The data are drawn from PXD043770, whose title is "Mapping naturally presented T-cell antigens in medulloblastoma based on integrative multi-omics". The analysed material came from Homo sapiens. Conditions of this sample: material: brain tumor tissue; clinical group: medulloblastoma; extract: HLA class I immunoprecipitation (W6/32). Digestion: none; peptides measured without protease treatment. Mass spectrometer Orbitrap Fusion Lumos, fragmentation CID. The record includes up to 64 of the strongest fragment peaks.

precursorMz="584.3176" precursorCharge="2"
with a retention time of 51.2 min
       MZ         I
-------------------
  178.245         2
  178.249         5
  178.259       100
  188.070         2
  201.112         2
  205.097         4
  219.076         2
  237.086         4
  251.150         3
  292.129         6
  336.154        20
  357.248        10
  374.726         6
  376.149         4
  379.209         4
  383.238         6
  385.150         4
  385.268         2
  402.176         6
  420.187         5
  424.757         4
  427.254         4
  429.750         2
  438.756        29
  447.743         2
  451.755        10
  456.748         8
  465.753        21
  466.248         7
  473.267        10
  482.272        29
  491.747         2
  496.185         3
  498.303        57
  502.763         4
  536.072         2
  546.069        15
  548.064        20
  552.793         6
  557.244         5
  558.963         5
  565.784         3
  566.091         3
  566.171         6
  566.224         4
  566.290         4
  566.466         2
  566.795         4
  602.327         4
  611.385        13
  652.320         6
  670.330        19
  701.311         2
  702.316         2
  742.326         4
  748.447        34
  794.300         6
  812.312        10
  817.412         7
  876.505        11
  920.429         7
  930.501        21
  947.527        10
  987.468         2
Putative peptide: RLLDLHQSW - 99%
Modified residues: none
Error: +0.9 ppm
Matched intensity: 39%
Source protein: Geranylgeranyl transferase type-1 subunit beta (PGGT1B, P53609)
Taxon: Homo sapiens
Order taken from the database: R1-D4
Matched peaks: y1 = 205.097, y2 = 292.129, b6 2+ = 374.726, internal LHQ = 379.209, y3-H2O = 402.176, y3 = 420.187, b7-H2O 2+ = 429.750, b7 2+ = 438.756, b8-H2O 2+ = 473.267, b8 2+ = 482.272, b4 = 498.303, y4 = 557.244, b5 = 611.385, y5-H2O = 652.320, y5 = 670.330, b6 = 748.447, b7 = 876.505